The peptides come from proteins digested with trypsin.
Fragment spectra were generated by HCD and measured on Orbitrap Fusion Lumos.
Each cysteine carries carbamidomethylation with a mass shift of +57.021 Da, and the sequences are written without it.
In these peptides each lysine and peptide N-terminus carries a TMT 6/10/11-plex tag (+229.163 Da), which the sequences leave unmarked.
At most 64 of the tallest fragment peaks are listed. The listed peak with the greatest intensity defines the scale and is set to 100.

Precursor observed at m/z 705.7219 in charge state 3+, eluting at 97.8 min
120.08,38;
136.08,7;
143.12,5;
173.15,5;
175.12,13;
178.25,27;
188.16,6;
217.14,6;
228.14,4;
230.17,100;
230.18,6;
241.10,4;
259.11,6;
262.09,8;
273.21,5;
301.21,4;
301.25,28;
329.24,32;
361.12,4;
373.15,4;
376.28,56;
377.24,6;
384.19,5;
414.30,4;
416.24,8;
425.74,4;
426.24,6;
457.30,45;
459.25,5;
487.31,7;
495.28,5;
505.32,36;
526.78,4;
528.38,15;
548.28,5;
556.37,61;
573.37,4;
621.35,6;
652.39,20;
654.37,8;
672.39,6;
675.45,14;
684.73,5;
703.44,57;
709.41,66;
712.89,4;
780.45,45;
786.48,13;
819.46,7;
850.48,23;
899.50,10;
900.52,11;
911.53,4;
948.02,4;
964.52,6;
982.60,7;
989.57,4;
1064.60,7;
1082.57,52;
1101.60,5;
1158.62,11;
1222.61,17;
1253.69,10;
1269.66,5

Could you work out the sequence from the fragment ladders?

Precursor m/z = 705.7219, charge = 3+, neutral mass = 2114.144 Da.

y series, read from the C-terminus, starting from water plus a proton (19.018):
y1 376.28: +357.26 = K(+229.16)
y2 505.32: +129.04 = E
y3 652.39: +147.07 = F
y4 709.41: +57.02 = G
y5 780.45: +71.04 = A
y? 1064.60: +284.15 = maybe Q + R; order not shown
Difference between MH+ and the last y ion: 1050.55 = an unassigned stretch

b ladder as read from the N-terminus, with a proton (1.007) as the base:
b1 329.24: +328.23 = V with the terminal +229.16
b2 457.30: +128.06 = Q
b3 556.37: +99.07 = V
b4 703.44: +147.07 = F
b5 850.48: +147.04 = M(+15.99)
b6 964.52: +114.04 = N
b? 1222.61: +258.09 = maybe E + E

Given the precursor mass, the b ion at 964.52 and the y ion at 1064.60 break bonds that are 87.04 apart: S
Given the precursor mass, the b ion at 1222.61 and the y ion at 1064.60 break bonds that are 171.05 apart: maybe G + N; order not shown
Given the precursor mass, the b ion at 1222.61 and the y ion at 780.45 break bonds that are 113.10 apart: L/I

Partial sequence: VQVFM(ox)NS<gap 171.05>LAGFEK. L is written for L/I.

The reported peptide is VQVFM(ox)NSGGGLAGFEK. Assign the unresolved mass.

- GGG: calculated 171.064, observed 171.05
The whole peptide comes to 2114.124 Da, against 2114.144 measured.

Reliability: 99%
Fragment assignments: 376.28 [y1]; 505.32 [y2]; 652.39 [y3]; 709.41 [y4]; 780.45 [y5]; 1064.60 [y9]; 329.24 [b1]; 457.30 [b2]; 556.37 [b3]; 703.44 [b4]; 850.48 [b5]; 964.52 [b6]; 1222.61 [b10]; 487.31 [y2-H2O]; 989.57 [y8-H2O]; 786.48 [b5-CH4SO]; 900.52 [b6-CH4SO]; 1101.60 [b9-CH4SO]; 1158.62 [b10-CH4SO]; 301.25 [a1]; 528.38 [a3]; 675.45 [a4]; 228.14 [int(QV)]; 241.10 [int(NSG-H2O)]; 259.11 [int(NSG)]; 262.09 [int(M(ox)N)]; 120.08 [imm(F)]; 230.17 [tag ion]